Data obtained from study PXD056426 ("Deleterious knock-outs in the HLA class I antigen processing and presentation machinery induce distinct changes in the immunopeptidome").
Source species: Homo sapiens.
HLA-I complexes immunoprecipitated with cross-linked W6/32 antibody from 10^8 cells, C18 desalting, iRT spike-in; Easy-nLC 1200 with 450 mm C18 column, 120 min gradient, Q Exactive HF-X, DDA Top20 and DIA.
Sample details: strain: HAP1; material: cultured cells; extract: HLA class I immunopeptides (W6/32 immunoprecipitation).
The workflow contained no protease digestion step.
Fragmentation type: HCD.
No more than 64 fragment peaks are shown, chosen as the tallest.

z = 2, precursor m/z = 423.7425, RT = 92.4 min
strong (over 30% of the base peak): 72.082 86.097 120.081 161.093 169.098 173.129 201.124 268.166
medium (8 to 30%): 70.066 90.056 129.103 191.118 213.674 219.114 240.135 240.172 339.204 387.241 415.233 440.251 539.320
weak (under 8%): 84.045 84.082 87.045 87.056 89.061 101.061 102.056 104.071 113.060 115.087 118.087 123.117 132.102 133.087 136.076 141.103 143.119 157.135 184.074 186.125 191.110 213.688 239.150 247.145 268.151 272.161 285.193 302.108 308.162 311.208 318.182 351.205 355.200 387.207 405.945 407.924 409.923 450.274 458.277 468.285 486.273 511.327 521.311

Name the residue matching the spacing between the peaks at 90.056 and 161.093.
They sit 71.037 apart, and that matches alanine (A) (residue mass 71.037).

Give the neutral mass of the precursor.
The value is 845.470 Da, the product of (m/z − 1.00728) and 2.

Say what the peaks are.
y1 +A = 90.056 | y2 +A = 161.093 | y3 +F = 308.162 | b2 +SL = 201.124 | b3 +A = 272.161 | b5 +PA = 440.251 | b6 +V = 539.320 | b4-H2O = 351.205 | b6-H2O = 521.311 | a2 = 173.129 | a6 = 511.327 | AP-CO internal = 141.103 | AP internal = 169.098 | FA-CO internal = 191.118 | FA internal = 219.114 | APA internal = 240.135 | VF internal = 247.145 | PAV internal = 268.166 | AVF internal = 318.182 | APAV internal = 339.204 | PAVF internal = 415.233 | PAVFA internal = 486.273 | immonium P = 70.066 | immonium V = 72.082 | immonium L/I = 86.097 | immonium F = 120.081

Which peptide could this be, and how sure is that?
#1 SLAPAVFAA	99%

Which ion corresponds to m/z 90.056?
The signal at m/z 90.056 is annotated y1: the last residue (A), charge 1+.

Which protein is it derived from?
Citron Rho-interacting kinase (CIT, O14578), residues 1771 to 1779.